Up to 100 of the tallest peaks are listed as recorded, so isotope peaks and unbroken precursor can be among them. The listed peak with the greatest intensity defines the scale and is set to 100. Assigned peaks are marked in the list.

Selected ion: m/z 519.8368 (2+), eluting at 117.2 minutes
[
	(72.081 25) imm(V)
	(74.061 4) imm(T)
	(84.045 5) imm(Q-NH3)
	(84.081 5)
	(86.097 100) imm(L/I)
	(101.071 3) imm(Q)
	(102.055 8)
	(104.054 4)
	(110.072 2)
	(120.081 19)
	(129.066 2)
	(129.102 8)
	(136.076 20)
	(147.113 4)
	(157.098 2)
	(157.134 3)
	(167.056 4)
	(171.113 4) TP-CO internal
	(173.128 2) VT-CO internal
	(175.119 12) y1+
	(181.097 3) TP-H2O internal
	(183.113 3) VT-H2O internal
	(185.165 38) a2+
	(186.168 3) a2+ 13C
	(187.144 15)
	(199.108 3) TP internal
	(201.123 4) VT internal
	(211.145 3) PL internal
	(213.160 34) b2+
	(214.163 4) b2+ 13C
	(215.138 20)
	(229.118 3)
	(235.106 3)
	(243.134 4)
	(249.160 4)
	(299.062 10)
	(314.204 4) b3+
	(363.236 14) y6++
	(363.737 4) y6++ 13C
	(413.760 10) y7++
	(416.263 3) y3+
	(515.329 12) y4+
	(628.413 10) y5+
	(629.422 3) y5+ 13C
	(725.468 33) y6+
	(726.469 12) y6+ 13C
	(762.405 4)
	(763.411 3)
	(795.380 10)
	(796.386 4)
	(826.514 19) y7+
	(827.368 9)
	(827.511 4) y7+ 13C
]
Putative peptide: LVTPLVLQR
Certainty: 99%
PTMs: none
Precursor mass error: -0.6 ppm
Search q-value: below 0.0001
Protein match: 40S ribosomal protein S6 (RS6, B8CCL8)
Residues: 179-187
Measured neutral mass: 1037.659 Da

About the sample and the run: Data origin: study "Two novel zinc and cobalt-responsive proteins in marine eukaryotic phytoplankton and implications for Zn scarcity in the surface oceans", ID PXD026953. Sample details: organism: Thalassiosira pseudonana; strain: CCMP1335; material: whole cells; treatment: zinc added (no cobalt); time: log phase; medium: EDTA-buffered trace metal seawater medium. The peptides come from proteins digested with trypsin. The peptides were measured on Q Exactive.